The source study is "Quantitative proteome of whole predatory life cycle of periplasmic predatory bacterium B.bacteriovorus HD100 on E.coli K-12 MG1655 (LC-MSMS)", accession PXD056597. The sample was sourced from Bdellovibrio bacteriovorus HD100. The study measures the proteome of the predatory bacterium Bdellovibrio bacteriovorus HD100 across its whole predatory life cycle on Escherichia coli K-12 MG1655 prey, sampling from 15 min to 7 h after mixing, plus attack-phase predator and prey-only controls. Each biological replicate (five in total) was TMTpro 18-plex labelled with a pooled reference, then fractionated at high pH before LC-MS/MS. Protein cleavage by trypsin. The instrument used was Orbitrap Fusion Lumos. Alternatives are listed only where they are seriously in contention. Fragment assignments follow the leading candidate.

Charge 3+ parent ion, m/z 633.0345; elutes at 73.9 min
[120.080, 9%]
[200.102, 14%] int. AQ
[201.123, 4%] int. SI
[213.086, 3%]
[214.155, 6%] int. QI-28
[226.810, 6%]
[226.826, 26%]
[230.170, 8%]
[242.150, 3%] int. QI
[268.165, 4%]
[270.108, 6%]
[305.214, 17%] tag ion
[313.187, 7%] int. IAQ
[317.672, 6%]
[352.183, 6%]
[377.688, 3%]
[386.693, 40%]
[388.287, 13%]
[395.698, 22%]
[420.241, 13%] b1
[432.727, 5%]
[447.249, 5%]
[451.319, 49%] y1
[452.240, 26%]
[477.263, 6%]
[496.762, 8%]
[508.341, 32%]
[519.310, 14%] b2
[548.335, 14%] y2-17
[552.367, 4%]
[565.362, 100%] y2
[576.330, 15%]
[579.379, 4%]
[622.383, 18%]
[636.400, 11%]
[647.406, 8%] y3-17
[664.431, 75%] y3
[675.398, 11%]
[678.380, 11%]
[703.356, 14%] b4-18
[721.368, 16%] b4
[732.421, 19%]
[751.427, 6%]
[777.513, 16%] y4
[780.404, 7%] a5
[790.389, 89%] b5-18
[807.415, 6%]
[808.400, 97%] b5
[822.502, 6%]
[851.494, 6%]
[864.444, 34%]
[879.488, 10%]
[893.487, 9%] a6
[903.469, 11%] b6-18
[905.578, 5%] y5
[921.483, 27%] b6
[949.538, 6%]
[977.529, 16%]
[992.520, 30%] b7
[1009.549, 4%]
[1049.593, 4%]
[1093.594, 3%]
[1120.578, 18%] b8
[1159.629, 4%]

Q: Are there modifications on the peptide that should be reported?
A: Yes. To be listed: a TMTpro tag on the N-terminus and a TMTpro tag on K12.

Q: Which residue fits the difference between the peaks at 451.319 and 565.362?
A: The two peaks differ by 114.043; this matches asparagine (N), residue mass 114.043.

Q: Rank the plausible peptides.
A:
* (+304.21)-DVDSSIAQIVNK(+304.21) (prob. 99%)

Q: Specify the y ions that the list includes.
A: y1, y2, y3, y4 and y5.

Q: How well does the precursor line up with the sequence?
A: Taking 633.0344 as the calculated m/z, the error equals +0.2 ppm.